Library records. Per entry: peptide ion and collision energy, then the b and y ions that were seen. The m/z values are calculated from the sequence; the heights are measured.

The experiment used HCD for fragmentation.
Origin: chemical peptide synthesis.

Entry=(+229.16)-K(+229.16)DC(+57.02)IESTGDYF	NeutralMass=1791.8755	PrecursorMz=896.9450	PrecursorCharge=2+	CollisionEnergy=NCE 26
              idx           peak_mz RelativeIntensity        assignment
-----------------------------------------------------------------------
                1           329.150                 4                y2
                2           552.810                14              b5++
                3           587.428                 2                b1
                4           596.326                 7              b6++
                5           602.246                 1                y5
                6           646.850                10              b7++
                7           675.360                 6              b8++
                8           689.278                 1                y6
                9           702.455                 7                b2
               10           732.874               100              b9++
               11           814.406                36             b10++
               12           975.570                 2                b4
               13          1104.612                 4                b5
               14          1191.644                 2                b6
               15          1464.740                 2                b9
//

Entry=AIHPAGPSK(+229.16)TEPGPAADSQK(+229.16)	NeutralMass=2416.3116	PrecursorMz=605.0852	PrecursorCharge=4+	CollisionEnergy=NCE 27
              idx           peak_mz RelativeIntensity        assignment
-----------------------------------------------------------------------
                1           252.671                 8              y2++
                2           296.187                14              y3++
                3           322.187                27                b3
                4           376.276                66                y1
                5           440.249                 4            b11+++
                6           473.264                12              y7++
                7           491.607                 4            b13+++
                8           504.334                37                y2
                9           523.958                11            b14+++
               10           544.824                13              b9++
               11           547.637                25            b15+++
               12           550.301                16              y9++
               13           571.316                16            b16+++
               14           591.366                38                y3
               15           595.348                 7             b10++
               16           609.658                11            b17+++
               17           638.669                12            b18+++
               18           659.869               100             b11++
               19           681.355                 6            b19+++
               20           699.384                10            y17+++
               21           706.393                28                y4
               22           708.396                 6             b12++
               23           736.907                52             b13++
               24           777.430                15                y5
               25           820.952                39             b15++
               26           856.470                23             b16++
               27           913.984                22             b17++
               28           957.500                 7             b18++
//

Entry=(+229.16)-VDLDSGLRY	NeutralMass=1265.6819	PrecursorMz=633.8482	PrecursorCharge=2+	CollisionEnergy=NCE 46
              idx           peak_mz RelativeIntensity        assignment
-----------------------------------------------------------------------
                1           182.081                 8                y1
                2           329.239                24                b1
                3           338.182                11                y2
                4           444.266               100                b2
                5           451.266                 5                y3
                6           508.288                 7                y4
                7           557.350                28                b3
                8           595.320                93                y5
                9           672.377                82                b4
               10           759.409                29                b5
               11           816.430                54                b6
               12           823.431                25                y7
               13           929.514                18                b7
//

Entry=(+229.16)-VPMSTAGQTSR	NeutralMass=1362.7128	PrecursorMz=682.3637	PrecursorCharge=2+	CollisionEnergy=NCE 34
              idx           peak_mz RelativeIntensity        assignment
-----------------------------------------------------------------------
                1           175.119                27                y1
                2           262.151                 2                y2
                3           329.239               100                b1
                4           518.248                 6             y10++
                5           548.279                 2                y5
                6           557.332                 1                b3
                7           619.316                 3                y6
                8           644.364                 2                b4
                9           745.412                 3                b5
               10           807.396                 5                y8
               11           816.449                 3                b6
               12           873.470                 2                b7
               13           938.436                 2                y9
               14          1001.529                 2                b8
               15          1035.489                93               y10
               16          1102.576                 1                b9
//

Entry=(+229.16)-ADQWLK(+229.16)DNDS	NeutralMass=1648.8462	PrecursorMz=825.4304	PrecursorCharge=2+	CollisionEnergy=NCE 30
              idx           peak_mz RelativeIntensity        assignment
-----------------------------------------------------------------------
                1           301.207                 7                b1
                2           416.234                37                b2
                3           544.293                 6                b3
                4           600.861                11              b6++
                5           658.374                66              b7++
                6           715.396                12              b8++
                7           730.372                11                b4
                8           772.909               100              b9++
                9           807.405                 8                y5
               10           843.456                 7                b5
               11           920.489                 9                y6
               12          1106.568                 6                y7
               13          1234.627                15                y8
//

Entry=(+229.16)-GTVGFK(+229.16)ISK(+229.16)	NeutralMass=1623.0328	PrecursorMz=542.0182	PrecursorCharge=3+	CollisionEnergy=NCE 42
              idx           peak_mz RelativeIntensity        assignment
-----------------------------------------------------------------------
                1           287.192                29                b1
                2           376.276                49                y1
                3           388.239                60                b2
                4           463.308               100                y2
                5           467.328                21              y4++
                6           487.308                39                b3
                7           524.831                53              b6++
                8           540.863                14              y5++
                9           544.329                36                b4
               10           569.373                41              y6++
               11           576.392                67                y3
               12           581.373                13              b7++
               13           618.908                23              y7++
               14           624.889                14              b8++
               15           669.431                18              y8++
               16           691.398                28                b5
               17          1137.740                 9                y6
//

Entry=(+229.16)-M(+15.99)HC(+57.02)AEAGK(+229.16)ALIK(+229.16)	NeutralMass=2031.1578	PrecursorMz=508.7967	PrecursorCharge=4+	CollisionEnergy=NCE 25
              idx           peak_mz RelativeIntensity        assignment
-----------------------------------------------------------------------
                1           245.184                 2              y2++
                2           257.636                14              b2++
                3           337.651                46              b3++
                4           373.170                43              b4++
                5           376.276                29                y1
                6           377.206                 3                b1
                7           386.937                 2             y7+++
                8           437.691                48              b5++
                9           453.902                18             b8+++
               10           473.210                22              b6++
               11           477.581                44             b9+++
               12           489.360                45                y2
               13           506.974                12            y10+++
               14           514.265                33                b2
               15           515.276                34            b10+++
               16           515.873                 6              y5++
               17           544.384                62              y6++
               18           552.660                 3            y11+++
               19           552.970                 7            b11+++
               20           579.902               100              y7++
               21           602.444                12                y3
               22           644.424               100              y8++
               23           673.481                13                y4
               24           679.942                76              y9++
               25           759.958                17             y10++
               26           874.375                 2                b5
//

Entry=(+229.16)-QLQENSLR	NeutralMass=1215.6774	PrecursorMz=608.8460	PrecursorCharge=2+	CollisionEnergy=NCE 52
              idx           peak_mz RelativeIntensity        assignment
-----------------------------------------------------------------------
                1           175.119                88                y1
                2           288.203                12                y2
                3           358.229               100                b1
                4           375.235                16                y3
                5           471.313                45                b2
                6           489.278                12                y4
                7           599.371                28                b3
                8           618.321                 2                y5
                9           728.414                11                b4
               10           746.379                 3                y6
               11           842.457                 5                b5
               12           859.463                 4                y7
//